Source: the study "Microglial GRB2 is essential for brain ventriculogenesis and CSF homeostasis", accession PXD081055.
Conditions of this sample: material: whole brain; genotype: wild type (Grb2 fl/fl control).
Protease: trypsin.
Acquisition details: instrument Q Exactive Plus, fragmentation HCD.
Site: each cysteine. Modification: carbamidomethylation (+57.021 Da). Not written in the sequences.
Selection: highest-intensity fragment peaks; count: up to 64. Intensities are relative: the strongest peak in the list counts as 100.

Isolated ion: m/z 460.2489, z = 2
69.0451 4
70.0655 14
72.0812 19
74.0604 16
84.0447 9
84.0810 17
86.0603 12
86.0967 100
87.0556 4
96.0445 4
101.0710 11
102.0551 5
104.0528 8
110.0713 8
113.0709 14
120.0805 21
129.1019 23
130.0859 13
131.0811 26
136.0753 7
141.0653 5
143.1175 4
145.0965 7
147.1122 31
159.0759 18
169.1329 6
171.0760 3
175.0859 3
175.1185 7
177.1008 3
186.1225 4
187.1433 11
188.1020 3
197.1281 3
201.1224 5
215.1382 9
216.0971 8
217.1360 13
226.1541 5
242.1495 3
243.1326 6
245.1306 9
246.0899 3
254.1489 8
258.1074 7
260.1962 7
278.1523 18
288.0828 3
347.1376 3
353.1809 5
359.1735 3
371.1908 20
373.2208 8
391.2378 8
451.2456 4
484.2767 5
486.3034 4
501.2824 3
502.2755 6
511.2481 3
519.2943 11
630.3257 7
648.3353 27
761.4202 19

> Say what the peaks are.
y1 +K	147.1122
y2 +M	278.1523
y3 +I	391.2378
y4 +Q	519.2943
y5 +E	648.3353
y6 +L	761.4202
b2 +GT	159.0759
y1-H2O	129.1019
y1-NH3	130.0859
y4-H2O	501.2824
y5-H2O	630.3257
b2-H2O	141.0653
b3-H2O	254.1489
b5-H2O	511.2481
a2	131.0811
precursor-H2O++	451.2456
int. TL-CO	187.1433
int. TL-H2O	197.1281
int. TL	215.1382
int. IM-CO	217.1360
int. QI	242.1495
int. LE	243.1326
int. IM	245.1306
int. EQ	258.1074
int. LEQ-H2O	353.1809
int. LEQ	371.1908
int. LEQI	484.2767
T immonium	74.0604
E-H2O immonium	84.0447
K-NH3 immonium	84.0810
L/I immonium	86.0967
Q immonium	101.0710
E immonium	102.0551
M immonium	104.0528

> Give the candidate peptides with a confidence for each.
GTLEQIMK - confident, 99%

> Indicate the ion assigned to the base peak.
The annotation at m/z 86.0967 is L/I immonium, which stands for the immonium ion of leucine or isoleucine.